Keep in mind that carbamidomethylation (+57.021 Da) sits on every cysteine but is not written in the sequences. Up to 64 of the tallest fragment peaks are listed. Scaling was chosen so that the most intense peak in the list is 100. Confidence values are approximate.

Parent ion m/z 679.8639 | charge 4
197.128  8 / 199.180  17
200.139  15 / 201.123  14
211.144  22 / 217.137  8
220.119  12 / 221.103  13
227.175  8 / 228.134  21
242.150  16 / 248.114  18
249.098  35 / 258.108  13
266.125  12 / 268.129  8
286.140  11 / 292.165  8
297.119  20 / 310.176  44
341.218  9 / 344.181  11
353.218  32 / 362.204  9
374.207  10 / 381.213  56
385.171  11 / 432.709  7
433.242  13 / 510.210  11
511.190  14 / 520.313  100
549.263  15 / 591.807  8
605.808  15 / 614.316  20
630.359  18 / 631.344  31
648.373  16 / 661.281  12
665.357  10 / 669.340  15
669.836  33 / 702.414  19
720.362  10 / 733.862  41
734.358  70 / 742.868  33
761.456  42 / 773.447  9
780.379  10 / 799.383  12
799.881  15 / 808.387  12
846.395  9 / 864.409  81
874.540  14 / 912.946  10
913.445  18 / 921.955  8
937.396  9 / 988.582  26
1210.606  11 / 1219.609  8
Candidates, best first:
1. QHFDLRPYGLQEMLNLLQPIYK [fairly high]
Modified residues: none; Calculated mass: 2715.4207 Da; Precursor mass error: +2.1 ppm; Share of listed intensity explained: 66%; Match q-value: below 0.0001; Precursor neutral mass: 2715.426 Da; Residues whose order the peaks leave open: Q1-H2, F3-L10, Q11-E12, P19-I20, Y21-K22
Peak annotations: internal LL-CO = 199.180; internal LN-CO = 200.139; internal PI = 211.144; internal LL = 227.175; internal LN = 228.134; internal LQ = 242.150; b2-H2O = 248.114; b2-NH3 = 249.098; internal QE = 258.108; b2 = 266.125; y2-H2O = 292.165; y2 = 310.176; internal LNL = 341.218; internal PIY = 374.207; b4-H2O = 510.210; b4-NH3 = 511.190; y4 = 520.313; b9-NH3 2+ = 549.263; b10-NH3 2+ = 605.808; b10 2+ = 614.316; y5-NH3 = 631.344; y5 = 648.373; b11-H2O 2+ = 669.340; b11-NH3 2+ = 669.836; b12-H2O 2+ = 733.862; b12-NH3 2+ = 734.358; b12 2+ = 742.868; y6 = 761.456; b6-NH3 = 780.379; b13-H2O 2+ = 799.383; b13-NH3 2+ = 799.881; b13 2+ = 808.387; y7 = 874.540; b15-H2O 2+ = 912.946; b15-NH3 2+ = 913.445; b15 2+ = 921.955; y8 = 988.582; b10-NH3 = 1210.606

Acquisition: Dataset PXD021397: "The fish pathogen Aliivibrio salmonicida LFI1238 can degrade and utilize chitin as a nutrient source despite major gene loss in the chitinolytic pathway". Organism(s): Aliivibrio salmonicida LFI1238. Sample conditions: strain: LFI1238; medium: minimal medium with 1% beta-chitin as sole carbon source; time: mid-exponential phase. The digestion used trypsin. Mass spectrometer Q Exactive, fragmentation HCD.